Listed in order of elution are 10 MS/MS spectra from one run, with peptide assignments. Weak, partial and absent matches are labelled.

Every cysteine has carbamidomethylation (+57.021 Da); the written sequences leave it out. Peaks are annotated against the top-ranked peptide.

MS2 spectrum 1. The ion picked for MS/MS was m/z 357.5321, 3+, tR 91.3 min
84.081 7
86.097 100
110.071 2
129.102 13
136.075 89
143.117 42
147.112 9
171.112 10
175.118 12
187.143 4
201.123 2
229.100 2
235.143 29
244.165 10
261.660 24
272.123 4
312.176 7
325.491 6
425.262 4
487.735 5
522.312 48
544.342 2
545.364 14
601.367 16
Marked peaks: imm L/I 86.097, imm H 110.071, imm Y 136.075, internal GL-CO 143.117, internal GL 171.112, y1 175.118, a2 235.143, y4++ 261.660, internal VDG 272.123, y2 312.176, y3 425.262, y4 522.312
Top hit: YVDGLPLHR at M+1 (prob. 95%)

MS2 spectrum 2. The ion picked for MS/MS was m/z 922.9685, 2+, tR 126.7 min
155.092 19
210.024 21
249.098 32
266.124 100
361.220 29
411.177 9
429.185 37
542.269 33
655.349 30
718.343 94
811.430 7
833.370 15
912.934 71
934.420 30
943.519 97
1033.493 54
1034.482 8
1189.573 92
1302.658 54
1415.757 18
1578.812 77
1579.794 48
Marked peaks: b2-NH3 249.098, b2 266.124, y3 361.220, b3-H2O 411.177, b3 429.185, b4 542.269, b5 655.349, y7 718.343, b7 811.430, y8 833.370, y9 934.420, y10 1033.493, y12 1189.573, y13 1302.658, y14 1415.757, y15 1578.812
Top hit: HQYILGVVTN(+0.98)GNADVSR at M+1 (prob. 90%)

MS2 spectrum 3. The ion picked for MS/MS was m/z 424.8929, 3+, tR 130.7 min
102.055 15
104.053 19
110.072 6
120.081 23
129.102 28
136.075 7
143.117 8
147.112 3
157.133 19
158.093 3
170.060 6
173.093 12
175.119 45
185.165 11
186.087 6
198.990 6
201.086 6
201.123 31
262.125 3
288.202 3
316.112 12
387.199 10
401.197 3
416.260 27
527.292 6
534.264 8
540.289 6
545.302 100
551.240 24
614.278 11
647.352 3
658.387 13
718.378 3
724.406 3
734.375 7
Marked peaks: imm E 102.055, y1-NH3 158.093, a2 173.093, y1 175.119, internal NA 186.087, b2 201.086, y2 288.202, b3 316.112, y3 416.260, y4-H2O 527.292, y4 545.302, b6 614.278, y5 658.387
Top hit: AEDINALEQIR at M+1 (prob. 99%)

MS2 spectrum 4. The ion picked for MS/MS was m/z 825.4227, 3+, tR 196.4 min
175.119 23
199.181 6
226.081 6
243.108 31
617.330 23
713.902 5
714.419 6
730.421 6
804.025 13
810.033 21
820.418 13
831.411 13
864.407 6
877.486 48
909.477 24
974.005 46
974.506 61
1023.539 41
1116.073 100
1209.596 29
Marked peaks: y1 175.119, b2-NH3 226.081, b2 243.108, y13++ 713.902, y16++ 909.477, y17++ 974.005, y17++ M+1 974.506, y18++ 1023.539, y20++ 1116.073
Top hit: NQGQVEEFDAIRIGLASPEMIR at M+1 (prob. 90%)

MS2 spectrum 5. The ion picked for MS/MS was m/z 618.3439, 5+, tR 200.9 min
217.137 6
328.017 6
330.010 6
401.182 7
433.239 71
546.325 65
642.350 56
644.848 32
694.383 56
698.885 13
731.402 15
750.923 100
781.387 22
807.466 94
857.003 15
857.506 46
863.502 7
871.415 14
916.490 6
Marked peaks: y4 433.239, y5 546.325, b12++ 644.848, b13++ 694.383, y7 731.402, b14++ 750.923, b15++ 807.466, b16++ 857.003, b16++ M+1 857.506, y9 916.490
Top hit: VIGKLDVEAPHEVLLVLDAGTGQNAISQAK at M+2 (prob. 90%)

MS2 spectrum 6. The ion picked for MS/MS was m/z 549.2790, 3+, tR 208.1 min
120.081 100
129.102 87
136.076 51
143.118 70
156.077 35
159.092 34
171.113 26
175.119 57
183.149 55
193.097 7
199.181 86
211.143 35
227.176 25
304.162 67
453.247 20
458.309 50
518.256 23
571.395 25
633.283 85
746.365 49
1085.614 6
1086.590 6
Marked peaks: a2 143.118, b2 171.113, y1 175.119, y2 304.162, y4 518.256, y5 633.283, y6 746.365, y9 1086.590
Top hit: AVADMALNLLDVDER at M+1 (prob. 98%)

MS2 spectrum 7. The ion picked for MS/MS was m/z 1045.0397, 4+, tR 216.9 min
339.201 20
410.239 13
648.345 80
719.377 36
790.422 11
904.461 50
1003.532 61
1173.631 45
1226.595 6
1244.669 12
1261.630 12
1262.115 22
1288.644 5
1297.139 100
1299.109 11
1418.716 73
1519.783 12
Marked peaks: internal PQL 339.201, internal APQL 410.239, y6 648.345, y7 719.377, y8 790.422, y9 904.461, y10 1003.532, y12 1173.631, y13 1244.669, b23++ 1261.630, b24++ 1297.139
Top hit: ATLLNKPVDWTQLDHVTSACAEAAPQLAGIVNAAPSAAFR at M+2 (prob. 55%)

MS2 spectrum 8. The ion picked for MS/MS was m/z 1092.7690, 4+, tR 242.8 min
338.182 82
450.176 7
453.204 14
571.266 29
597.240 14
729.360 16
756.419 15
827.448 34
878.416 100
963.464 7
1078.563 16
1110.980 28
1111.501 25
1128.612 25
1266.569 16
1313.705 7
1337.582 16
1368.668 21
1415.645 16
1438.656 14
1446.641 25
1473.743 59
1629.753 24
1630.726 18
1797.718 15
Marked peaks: y3 450.176, b6 571.266, y4 597.240, y7 878.416, y10 1266.569, y11 1337.582, y12 1438.656
Top hit: VVADADPTVVAEADASWTRQPGIACTVM(+15.99)TADCLPALFCDR at M+2 (prob. 55%)

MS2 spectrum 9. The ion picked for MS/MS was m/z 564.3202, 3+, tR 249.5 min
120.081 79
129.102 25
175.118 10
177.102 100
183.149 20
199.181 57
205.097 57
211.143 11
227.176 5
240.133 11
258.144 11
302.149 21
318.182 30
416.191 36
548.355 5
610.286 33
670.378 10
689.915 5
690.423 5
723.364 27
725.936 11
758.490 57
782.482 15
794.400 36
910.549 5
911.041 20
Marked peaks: imm F 120.081, y1-H2O 129.102, a2 199.181, b2 227.176, y5 610.286, b6 670.378, y6 723.364, y7 794.400
Top hit: LLDQTVLLALSNDFK at M+1 (prob. 90%)

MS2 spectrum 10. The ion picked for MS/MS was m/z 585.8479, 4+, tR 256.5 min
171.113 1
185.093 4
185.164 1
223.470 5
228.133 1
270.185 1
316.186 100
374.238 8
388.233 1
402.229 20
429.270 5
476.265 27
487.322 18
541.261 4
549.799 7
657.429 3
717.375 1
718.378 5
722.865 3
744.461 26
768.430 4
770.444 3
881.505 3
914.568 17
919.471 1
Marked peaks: internal GLG 228.133, y4 374.238, y9++ 429.270, y5 487.322, internal PGDTVA 541.261, y7 657.429, y8 744.461, b8 768.430, b9 881.505, y10 914.568
Top hit: VKPGDTVAIFGLGGIGLSAVIGAVK at M+1 (prob. 90%)

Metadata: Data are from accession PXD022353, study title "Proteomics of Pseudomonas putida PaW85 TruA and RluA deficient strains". Derived from Pseudomonas putida KT2440. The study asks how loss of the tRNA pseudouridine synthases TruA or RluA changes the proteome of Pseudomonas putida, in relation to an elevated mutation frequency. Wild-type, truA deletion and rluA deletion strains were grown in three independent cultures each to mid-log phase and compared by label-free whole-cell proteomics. Conditions of this sample: strain: PaW85 (KT2440 isogenic); material: whole cells; genotype: wild type; medium: M9 glucose + casamino acids; time: mid-log phase. Proteolysis: trypsin. The spectra were recorded on LTQ Orbitrap XL.